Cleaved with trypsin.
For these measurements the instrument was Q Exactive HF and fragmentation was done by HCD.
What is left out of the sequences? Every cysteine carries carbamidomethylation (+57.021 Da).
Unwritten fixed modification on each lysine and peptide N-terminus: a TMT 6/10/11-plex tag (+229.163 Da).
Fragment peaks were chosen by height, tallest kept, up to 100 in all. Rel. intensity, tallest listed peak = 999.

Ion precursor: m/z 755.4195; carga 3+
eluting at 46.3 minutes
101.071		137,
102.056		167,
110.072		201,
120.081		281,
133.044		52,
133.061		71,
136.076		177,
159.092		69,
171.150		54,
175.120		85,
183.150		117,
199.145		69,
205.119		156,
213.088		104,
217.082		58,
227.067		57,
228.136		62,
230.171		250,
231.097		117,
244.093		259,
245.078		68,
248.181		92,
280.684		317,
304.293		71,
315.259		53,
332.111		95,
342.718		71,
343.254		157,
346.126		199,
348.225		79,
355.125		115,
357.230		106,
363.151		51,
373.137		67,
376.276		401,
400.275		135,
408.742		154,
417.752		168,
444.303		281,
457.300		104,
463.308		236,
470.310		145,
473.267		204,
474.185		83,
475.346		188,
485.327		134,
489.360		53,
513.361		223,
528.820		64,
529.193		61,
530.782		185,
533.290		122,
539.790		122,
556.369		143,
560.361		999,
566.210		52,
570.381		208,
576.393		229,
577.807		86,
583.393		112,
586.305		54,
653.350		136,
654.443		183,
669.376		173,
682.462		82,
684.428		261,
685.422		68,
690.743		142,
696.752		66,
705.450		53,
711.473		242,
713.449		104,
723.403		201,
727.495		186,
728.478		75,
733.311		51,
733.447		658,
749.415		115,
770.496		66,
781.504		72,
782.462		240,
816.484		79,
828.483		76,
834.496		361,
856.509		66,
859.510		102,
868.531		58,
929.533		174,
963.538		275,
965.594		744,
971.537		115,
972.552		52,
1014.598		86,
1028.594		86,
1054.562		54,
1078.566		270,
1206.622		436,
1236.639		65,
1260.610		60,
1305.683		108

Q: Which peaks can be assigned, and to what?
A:
376.276: y1
475.346: y2
576.393: y3
713.449: y4
357.230: y4++
828.483: y5
1078.566: y7
539.790: y7++
1236.639: y9
343.254: b1
457.300: b2
669.376: b4
782.462: b5
929.533: b6
1028.594: b7
348.225: y4-H2O++
530.782: y7-H2O++
315.259: a1
749.415: prec-H2O+++
110.072: imm. H
120.081: imm. F
136.076: imm. Y
230.171: whole tag

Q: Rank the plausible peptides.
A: LNPDLFVTGSYDHTVK, probability 99%

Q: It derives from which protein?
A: U3 small nucleolar RNA-associated protein 15 homolog (Utp15, A2RRU3), residues 175 to 190.

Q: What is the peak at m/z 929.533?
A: At m/z 929.533 the ion is b6, which denotes the first 6 residues (LNPDLF), charge 1+.

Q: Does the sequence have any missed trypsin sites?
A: No missed sites.

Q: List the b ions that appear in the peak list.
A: b1, b2, b4, b5, b6 and b7.